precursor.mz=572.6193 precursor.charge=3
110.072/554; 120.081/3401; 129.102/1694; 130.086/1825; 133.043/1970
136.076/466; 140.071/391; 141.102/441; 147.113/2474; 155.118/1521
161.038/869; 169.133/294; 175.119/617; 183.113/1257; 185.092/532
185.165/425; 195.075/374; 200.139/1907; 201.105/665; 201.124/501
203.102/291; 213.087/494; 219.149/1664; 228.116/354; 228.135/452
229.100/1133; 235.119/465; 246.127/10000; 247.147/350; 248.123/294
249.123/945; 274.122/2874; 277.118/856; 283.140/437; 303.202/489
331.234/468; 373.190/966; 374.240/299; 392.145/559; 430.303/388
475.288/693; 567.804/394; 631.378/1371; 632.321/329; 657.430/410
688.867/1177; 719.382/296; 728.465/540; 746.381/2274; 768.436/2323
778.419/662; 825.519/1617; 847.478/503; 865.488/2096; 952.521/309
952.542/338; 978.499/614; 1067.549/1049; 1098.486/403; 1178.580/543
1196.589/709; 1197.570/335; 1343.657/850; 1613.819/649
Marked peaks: 147.113 is y1, 303.202 is y3, 374.240 is y4, 475.288 is y5, 631.378 is y7, 768.436 is y8, 865.488 is y9, 952.521 is y10, 1067.549 is y11, 1196.589 is y12, 1343.657 is y13, 274.122 is b2, 373.190 is b3, 129.102 is y1-H2O, 130.086 is y1-NH3, 847.478 is y9-H2O, 1178.580 is y12-H2O, 133.043 is a1, 246.127 is a2, 183.113 is internal-VT-H2O, 185.092 is internal-SP, 201.124 is internal-VT, 228.135 is internal-AGV, 235.119 is internal-PH, 249.123 is internal-FE-CO, 277.118 is internal-FE, 392.145 is internal-FED, 110.072 is Imm-H, 120.081 is Imm-F
Rank 1: C[+57.0215]LVFEDSPHGVTAGVK (prob. 0.99)
Theoretical neutral mass: 1714.8349 Da | Source protein: Probable pseudouridine-5'-phosphatase (LOC118262816, A0A2H1VEM3) | Protein positions: 190-205 | Taxon: Spodoptera frugiperda | Measured neutral mass: 1714.836 Da | Order not fixed by the main ion series: C1-L2, G10-V11, G14-V15

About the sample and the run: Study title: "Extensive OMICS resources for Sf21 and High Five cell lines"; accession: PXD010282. Organisms in this study: Spodoptera frugiperda and Trichoplusia ni. Recorded for this sample: strain: Sf21; material: cells; extract: tryptic peptides, high pH reversed-phase prefractionated; method: MaxQuant Andromeda peak list, HCD FTMS. Peptides were generated by digestion with trypsin. The software merged each recognised isotope cluster into one peak at charge 1.